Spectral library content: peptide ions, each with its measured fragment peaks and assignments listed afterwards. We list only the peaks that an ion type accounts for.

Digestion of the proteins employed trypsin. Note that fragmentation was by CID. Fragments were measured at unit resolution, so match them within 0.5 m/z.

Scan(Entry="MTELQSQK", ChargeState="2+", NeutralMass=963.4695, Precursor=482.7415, MZ=np.array([205.03, 215.08, 233.08, 344.15, 362.15, 417.31, 447.28, 473.85, 490.25, 603.35, 604.32, 690.47, 714.43, 732.42, 733.43, 800.47, 815.50, 816.46, 817.56, 818.40, 819.52, 833.46, 834.47]), I=np.array([83, 43, 144, 103, 258, 67, 39, 999, 73, 364, 33, 31, 33, 753, 103, 24, 22, 40, 18, 41, 18, 367, 61]), annotation=["a2", "b2-H2O", "b2", "b3-H2O or y3-H2O", "b3 or y3", "y7 2+", "a4", "prec-H2O 2+", "y4", "y5", "y5 isotope", "b6", "y6-H2O", "y6", "y6 isotope", "b7-H2O", "y7-H2O", "y7-NH3", "y7-NH3 isotope", "b7", "b7 isotope", "y7", "y7 isotope"])
ID confidence: 0.99

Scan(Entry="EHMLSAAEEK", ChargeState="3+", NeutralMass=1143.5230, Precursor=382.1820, MZ=np.array([147.11, 238.64, 274.28, 299.60, 326.12, 370.29, 376.24, 398.27, 405.22, 406.26, 476.25, 511.17, 547.31, 598.18, 634.35, 669.27]), I=np.array([25, 148, 116, 89, 186, 999, 152, 26, 116, 45, 318, 76, 146, 43, 37, 53]), annotation=["y1", "y4 2+", "y5 2+", "b5 2+", "b6-H2O 2+", "a3", "prec-H2O 3+", "b3", "y3", "y3 isotope", "y4", "b4", "y5", "b5", "y6", "b6"])
ID confidence: 0.99